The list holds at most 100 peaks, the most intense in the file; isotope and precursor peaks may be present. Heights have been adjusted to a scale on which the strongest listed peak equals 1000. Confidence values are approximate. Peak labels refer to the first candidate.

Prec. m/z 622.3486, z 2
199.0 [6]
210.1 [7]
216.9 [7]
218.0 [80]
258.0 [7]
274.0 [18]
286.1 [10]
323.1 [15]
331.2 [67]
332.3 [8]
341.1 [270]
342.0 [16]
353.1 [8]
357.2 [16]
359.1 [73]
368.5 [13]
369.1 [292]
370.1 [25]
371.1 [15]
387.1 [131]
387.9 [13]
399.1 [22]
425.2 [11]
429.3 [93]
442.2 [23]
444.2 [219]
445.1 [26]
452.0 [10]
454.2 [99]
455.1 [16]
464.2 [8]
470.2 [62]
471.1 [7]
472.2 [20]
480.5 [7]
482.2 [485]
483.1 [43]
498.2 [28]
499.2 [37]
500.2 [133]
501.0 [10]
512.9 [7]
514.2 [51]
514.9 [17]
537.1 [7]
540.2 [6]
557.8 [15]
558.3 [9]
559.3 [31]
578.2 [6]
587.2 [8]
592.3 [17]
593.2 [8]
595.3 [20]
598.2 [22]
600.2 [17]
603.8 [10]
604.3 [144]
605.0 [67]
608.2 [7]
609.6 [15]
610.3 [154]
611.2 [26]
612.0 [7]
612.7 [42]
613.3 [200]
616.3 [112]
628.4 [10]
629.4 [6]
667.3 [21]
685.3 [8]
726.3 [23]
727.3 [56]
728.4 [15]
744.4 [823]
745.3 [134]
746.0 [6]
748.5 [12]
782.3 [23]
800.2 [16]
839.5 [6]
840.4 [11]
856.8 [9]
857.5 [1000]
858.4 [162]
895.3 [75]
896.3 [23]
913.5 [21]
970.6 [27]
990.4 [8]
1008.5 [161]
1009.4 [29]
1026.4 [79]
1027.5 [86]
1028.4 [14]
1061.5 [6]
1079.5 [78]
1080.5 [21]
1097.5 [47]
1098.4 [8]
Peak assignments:
m/z 744.4: y6
m/z 500.2: b4
m/z 970.6: b8
m/z 498.2: y4-H2O
m/z 499.2: y4-NH3
m/z 726.3: y6-H2O
m/z 727.3: y6-NH3
m/z 482.2: b4-H2O
m/z 595.3: b5-H2O
m/z 501.0: b4 M+1
m/z 745.3: y6 M+1
Peptide: IEEKIDLEVR - 60% / SEARRQAGIQK - 20%

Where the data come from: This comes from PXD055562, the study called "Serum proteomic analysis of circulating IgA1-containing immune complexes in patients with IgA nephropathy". The specimen is from Homo sapiens. Experimental condition: material: blood serum; extract: monomeric IgA1 fraction. Proteolytic enzyme: trypsin. Acquisition was done on LTQ Orbitrap Velos. Fragment tolerance: 0.5 m/z.